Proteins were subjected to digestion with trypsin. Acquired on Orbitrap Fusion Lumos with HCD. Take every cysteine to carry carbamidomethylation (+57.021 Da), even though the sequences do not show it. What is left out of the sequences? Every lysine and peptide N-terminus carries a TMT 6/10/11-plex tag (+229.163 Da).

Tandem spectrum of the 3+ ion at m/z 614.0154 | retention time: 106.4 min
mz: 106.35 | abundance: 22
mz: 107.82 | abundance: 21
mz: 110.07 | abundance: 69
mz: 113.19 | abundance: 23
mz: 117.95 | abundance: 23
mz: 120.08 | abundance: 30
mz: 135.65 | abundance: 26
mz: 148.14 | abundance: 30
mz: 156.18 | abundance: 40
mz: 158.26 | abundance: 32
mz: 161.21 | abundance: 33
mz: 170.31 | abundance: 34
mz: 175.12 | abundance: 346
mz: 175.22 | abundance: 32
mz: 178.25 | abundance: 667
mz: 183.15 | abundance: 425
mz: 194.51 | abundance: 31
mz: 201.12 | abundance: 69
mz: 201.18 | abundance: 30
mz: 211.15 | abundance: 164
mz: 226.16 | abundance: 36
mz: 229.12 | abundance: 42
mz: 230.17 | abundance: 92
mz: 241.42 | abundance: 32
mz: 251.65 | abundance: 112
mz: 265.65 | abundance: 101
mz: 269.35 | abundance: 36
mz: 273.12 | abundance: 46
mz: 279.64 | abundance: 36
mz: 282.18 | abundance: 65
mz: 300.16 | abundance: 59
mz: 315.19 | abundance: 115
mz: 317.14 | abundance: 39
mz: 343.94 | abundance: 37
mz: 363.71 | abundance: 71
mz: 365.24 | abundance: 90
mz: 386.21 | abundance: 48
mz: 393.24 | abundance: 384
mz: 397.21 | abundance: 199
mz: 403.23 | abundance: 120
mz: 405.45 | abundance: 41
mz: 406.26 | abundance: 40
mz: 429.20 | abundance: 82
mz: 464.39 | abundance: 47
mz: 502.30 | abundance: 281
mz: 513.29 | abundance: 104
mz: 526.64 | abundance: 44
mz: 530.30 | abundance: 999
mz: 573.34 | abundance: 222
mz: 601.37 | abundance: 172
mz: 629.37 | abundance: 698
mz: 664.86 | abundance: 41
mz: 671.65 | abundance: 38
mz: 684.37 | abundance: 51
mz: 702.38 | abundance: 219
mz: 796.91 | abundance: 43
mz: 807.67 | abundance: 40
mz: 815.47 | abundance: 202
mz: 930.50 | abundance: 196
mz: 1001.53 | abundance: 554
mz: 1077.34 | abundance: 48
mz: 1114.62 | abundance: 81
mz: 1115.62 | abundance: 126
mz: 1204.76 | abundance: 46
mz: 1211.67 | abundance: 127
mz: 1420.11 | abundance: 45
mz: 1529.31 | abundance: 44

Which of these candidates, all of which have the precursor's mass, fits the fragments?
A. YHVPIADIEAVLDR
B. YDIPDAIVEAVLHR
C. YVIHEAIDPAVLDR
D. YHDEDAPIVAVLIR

A - YHVPIADIEAVLDR. Matched ions (b and y): 18 for A, 2 for B, 6 for C and 4 for D.

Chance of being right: 99%
Explained peaks:
immonium H: 110.07
y1: 175.12
PI-CO internal: 183.15
DI-CO internal: 201.12
PI internal: 211.15
DI internal: 229.12
whole tag: 230.17
y4^2+: 251.65
b2^2+: 265.65
y2-NH3: 273.12
PIA internal: 282.18
IAD internal: 300.16
b3^2+: 315.19
b4^2+: 363.71
a1: 365.24
y3-NH3: 386.21
b1: 393.24
PIAD internal: 397.21
y3: 403.23
ADIE internal: 429.20
y4: 502.30
b7^2+: 513.29
b2: 530.30
y5: 573.34
a3: 601.37
b3: 629.37
y6-H2O: 684.37
y6: 702.38
y7: 815.47
y8: 930.50
y9: 1001.53
y10: 1114.62
y11: 1211.67